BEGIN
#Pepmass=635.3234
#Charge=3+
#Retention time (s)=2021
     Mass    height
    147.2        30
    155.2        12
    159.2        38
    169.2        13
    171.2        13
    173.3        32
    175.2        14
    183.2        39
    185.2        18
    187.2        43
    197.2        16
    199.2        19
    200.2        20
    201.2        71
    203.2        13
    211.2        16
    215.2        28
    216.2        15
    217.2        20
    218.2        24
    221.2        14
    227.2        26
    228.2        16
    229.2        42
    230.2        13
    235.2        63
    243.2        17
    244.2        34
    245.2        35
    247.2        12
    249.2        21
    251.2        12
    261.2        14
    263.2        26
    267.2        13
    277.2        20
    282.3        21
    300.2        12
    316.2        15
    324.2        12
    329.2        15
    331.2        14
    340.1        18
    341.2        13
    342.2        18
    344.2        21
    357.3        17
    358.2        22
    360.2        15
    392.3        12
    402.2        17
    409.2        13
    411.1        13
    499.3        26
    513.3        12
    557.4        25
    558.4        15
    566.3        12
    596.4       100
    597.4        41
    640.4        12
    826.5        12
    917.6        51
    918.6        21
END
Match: LSVEDLMAQPSHPPPSAK
Posterior probability: 99%
Alternatives: none
Modified residues: none; Precursor mass error: -1.4 ppm; Bond coverage: 8 of 17; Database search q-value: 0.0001; Protein match: SWI/SNF complex subunit SMARCC2 (LOC409501, A0A7M7M5L0); Species: Apis mellifera; Precursor neutral mass: 1902.948 Da; Residues whose order the peaks leave open: L1-S2, E4-Q9, P10-H12, P15-S16
Ions assigned: y(1) 147.2; a(2) 173.3; b(2)-H2O 183.2; y(2)-H2O 200.2; b(2) 201.2; y(2) 218.2; b(3) 300.2; y(4) 402.2; y(5) 499.3; y(6) 596.4; y(6) M+1 597.4; y(9) 917.6; y(9) M+1 918.6

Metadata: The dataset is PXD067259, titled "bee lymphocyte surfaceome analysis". This sample is of Apis mellifera origin. The proteins were cleaved with trypsin. Note that the data were acquired on Orbitrap Exploris 240 with HCD fragmentation. MS2 resolution: low (0.5 m/z tolerance).